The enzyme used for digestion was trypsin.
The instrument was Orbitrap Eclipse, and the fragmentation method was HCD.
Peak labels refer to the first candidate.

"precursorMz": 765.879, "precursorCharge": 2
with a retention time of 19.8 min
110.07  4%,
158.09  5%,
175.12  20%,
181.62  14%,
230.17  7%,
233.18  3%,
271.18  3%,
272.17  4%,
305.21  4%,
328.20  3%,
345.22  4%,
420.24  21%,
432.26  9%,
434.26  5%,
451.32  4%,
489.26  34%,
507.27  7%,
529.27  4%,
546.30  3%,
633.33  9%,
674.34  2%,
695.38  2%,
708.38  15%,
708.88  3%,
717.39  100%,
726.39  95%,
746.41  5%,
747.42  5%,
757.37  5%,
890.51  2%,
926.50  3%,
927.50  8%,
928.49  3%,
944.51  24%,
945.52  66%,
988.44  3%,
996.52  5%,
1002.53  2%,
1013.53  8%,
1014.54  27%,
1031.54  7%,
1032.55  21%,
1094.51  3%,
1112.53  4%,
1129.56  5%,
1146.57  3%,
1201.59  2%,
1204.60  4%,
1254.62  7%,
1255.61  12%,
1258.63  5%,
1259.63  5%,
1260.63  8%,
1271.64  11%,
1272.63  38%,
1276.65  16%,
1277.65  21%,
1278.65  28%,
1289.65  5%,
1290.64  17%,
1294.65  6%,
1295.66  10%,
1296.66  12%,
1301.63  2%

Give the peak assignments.
158.09 -> y1-NH3 | 175.12 -> y1 | 271.18 -> y2-NH3 | 305.21 -> intact tag | 328.20 -> y3-NH3 | 345.22 -> y3 | 420.24 -> b1 | 432.26 -> y4 | 489.26 -> b2-H3PO4 | 507.27 -> y10-H3PO4++ | 529.27 -> y5-NH3 | 546.30 -> y5 | 633.33 -> y6 | 746.41 -> y7 | 926.50 -> y9-H2O | 944.51 -> y9 | 1013.53 -> y10-H3PO4

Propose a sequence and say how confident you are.
[TMTpro]-DS[Phospho]PTLSNSGIR, near certain

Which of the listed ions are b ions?
b1.